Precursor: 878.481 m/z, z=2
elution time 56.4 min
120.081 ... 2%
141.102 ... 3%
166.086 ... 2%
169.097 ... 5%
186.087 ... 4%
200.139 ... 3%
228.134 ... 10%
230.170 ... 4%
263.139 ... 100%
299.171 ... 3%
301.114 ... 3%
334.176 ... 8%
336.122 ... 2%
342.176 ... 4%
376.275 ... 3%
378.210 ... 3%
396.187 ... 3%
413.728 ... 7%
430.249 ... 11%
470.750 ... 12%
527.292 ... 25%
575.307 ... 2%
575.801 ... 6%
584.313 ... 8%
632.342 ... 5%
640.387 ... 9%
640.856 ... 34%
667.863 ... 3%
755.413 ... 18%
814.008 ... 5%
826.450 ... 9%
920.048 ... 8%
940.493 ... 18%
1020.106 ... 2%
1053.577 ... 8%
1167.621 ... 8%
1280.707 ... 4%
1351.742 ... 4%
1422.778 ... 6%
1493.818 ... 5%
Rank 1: [TMT6plex]-AEPLDANLNLAAAPF
Estimated confidence: 99%
Mods: a TMT 6/10/11-plex tag on the N-terminus
Calculated mass: 1754.9406 Da
Cleavages seen: 12 of 14
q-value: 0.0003
Neutral mass: 1754.947 Da
Peptide ends: one end was not made by the enzyme
Order not fixed by the main ion series: A1-E2, P3-L4
Assigned peaks:
120.081 ... 2% immonium F
141.102 ... 3% int(AP-28)
166.086 ... 2% y1
169.097 ... 5% int(AP)
186.087 ... 4% int(AN)
200.139 ... 3% int(NL-28)
228.134 ... 10% int(NL)
230.170 ... 4% whole tag
263.139 ... 100% y2
299.171 ... 3% int(ANL)
301.114 ... 3% int(DAN)
334.176 ... 8% y3
336.122 ... 2% n/a
342.176 ... 4% int(NLN)
376.275 ... 3% n/a
378.210 ... 3% n/a
396.187 ... 3% n/a
413.728 ... 7% n/a
430.249 ... 11% b2
470.750 ... 12% n/a
527.292 ... 25% n/a
575.307 ... 2% n/a
575.801 ... 6% n/a
584.313 ... 8% n/a
632.342 ... 5% n/a
640.387 ... 9% b4
640.856 ... 34% n/a
667.863 ... 3% n/a
755.413 ... 18% b5
814.008 ... 5% n/a
826.450 ... 9% b6
920.048 ... 8% n/a
940.493 ... 18% b7
1020.106 ... 2% n/a
1053.577 ... 8% b8
1167.621 ... 8% b9
1280.707 ... 4% b10
1351.742 ... 4% b11
1422.778 ... 6% b12
1493.818 ... 5% b13

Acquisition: The material is from Oceanidesulfovibrio marinus. Recorded for this sample: run type: fraction series; strain: CS1; material: cells. Proteolytic enzyme: trypsin. Spectra were recorded on Q Exactive Plus using HCD fragmentation.